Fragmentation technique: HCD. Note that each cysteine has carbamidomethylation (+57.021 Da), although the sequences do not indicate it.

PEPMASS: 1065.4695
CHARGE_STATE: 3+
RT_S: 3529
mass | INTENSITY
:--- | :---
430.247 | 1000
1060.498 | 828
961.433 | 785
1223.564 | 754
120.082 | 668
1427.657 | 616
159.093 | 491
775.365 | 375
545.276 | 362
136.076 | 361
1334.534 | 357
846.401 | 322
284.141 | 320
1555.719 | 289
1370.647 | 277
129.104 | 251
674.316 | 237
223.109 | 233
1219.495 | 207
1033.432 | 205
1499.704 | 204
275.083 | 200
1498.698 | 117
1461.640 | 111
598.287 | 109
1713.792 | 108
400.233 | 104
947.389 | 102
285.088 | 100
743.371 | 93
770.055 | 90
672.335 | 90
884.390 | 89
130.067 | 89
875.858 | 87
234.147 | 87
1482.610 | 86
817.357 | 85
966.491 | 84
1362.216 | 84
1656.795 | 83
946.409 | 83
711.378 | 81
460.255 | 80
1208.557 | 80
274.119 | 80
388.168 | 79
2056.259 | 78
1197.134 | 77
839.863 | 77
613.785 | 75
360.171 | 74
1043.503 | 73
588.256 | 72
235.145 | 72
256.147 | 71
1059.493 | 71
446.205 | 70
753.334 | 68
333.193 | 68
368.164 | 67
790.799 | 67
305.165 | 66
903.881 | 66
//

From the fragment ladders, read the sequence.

Neutral precursor mass: 3193.387 Da, from m/z 1065.4695 at charge 3+.

y series from the C-terminal end, starting value H2O + H+ (19.018):
y2 333.193: +314.175 = a gap that fits K + W (order open)
y3 430.247: +97.054 = P
y4 545.276: +115.029 = D
y5 674.316: +129.040 = E
y6 775.365: +101.049 = T
y7 846.401: +71.036 = A
y8 961.433: +115.032 = D
y9 1060.498: +99.065 = V
y10 1223.564: +163.066 = Y
y11 1370.647: +147.083 = F
y12 1427.657: +57.010 = G
y13 1498.698: +71.041 = A
y14 1555.719: +57.021 = G
y16 1713.792: +158.073 = a gap that fits A + S, or G + T (order open)
Beyond the last y ion, up to the whole peptide (MH+): 1480.60 = a gap, not read here

b series, N-terminal end first, starting from the mass of a proton (1.007):
b2 275.083: +274.076 = a gap that fits C(+57.02) + N (order open)
b3 388.168: +113.085 = L/I
b? 817.357: +429.189 = a gap, not read here
b? 946.409: +129.052 = E
b? 1033.432: +87.023 = S
b? 1219.495: +186.063 = W
b? 1334.534: +115.039 = D

b 1334.534 plus y 1713.792 differs from the neutral mass plus two protons by 147.08 = F

That gives (274.076 Da)L(429.189 Da)ESWDF(158.073 Da)GAGFYVDATEDP(314.175 Da); these steps do not settle the rest. Mass does not tell L from I, so L stands for either.

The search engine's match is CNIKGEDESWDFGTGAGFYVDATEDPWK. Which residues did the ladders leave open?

C(cam)N weighs 274.074, for the gap of 274.076.
KGED weighs 429.186, for the gap of 429.189.
GT weighs 158.069, for the gap of 158.073.
WK weighs 314.174, for the gap of 314.175.
Peptide mass: 3193.361 Da (calculated).

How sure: confident, 99%
Annotated peaks: [(333.19, "y2"), (430.25, "y3"), (545.28, "y4"), (674.32, "y5"), (775.37, "y6"), (846.40, "y7"), (961.43, "y8"), (1060.50, "y9"), (1223.56, "y10"), (1370.65, "y11"), (1427.66, "y12"), (1498.70, "y13"), (1555.72, "y14"), (1713.79, "y16"), (275.08, "b2"), (388.17, "b3"), (817.36, "b7"), (946.41, "b8"), (1033.43, "b9"), (1219.50, "b10"), (1334.53, "b11"), (129.10, "y1-18"), (875.86, "b16-17(2+)"), (903.88, "b17-18(2+)"), (360.17, "a3"), (256.15, "PW-28 internal"), (274.12, "SW internal"), (284.14, "PW internal"), (368.16, "GFY internal"), (120.08, "imm. F"), (136.08, "imm. Y"), (159.09, "imm. W"), (1499.70, "y13+i")]